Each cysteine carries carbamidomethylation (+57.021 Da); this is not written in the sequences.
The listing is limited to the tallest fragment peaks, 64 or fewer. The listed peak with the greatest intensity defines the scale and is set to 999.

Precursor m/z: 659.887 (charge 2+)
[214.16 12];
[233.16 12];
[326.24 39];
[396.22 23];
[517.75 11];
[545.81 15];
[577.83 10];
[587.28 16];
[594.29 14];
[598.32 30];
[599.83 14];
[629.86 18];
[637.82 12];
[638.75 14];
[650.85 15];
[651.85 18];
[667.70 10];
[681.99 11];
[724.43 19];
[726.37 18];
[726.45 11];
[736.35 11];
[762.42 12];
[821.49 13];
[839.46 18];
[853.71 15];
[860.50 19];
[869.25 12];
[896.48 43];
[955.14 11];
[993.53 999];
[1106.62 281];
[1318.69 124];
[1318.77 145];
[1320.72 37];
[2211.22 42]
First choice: VLLPGLQK[hydroxyisobutyryl]LHD
Posterior probability: 90%
Next best: -
Molecular formula: C61H103N15O17
Monoisotopic mass: 1317.7656 Da
Explained intensity: 75%
Organism: Mus musculus
Observed mass: 1317.759 Da
Annotation: 326.24 -> b(3) | 396.22 -> internal PGLQ | 598.32 -> y(4) | 726.37 -> y(5) | 839.46 -> y(6) | 896.48 -> y(7) | 993.53 -> y(8) | 1106.62 -> y(9) | 1318.77 -> prec

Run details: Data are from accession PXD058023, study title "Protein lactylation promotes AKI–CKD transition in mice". The biological material was derived from Mus musculus. The sample: material: kidney. Protein digestion was performed with trypsin. The experiment used timsTOF Pro as its mass spectrometer. Processing: isotope clusters collapsed and converted to charge 1; other peaks left as measured.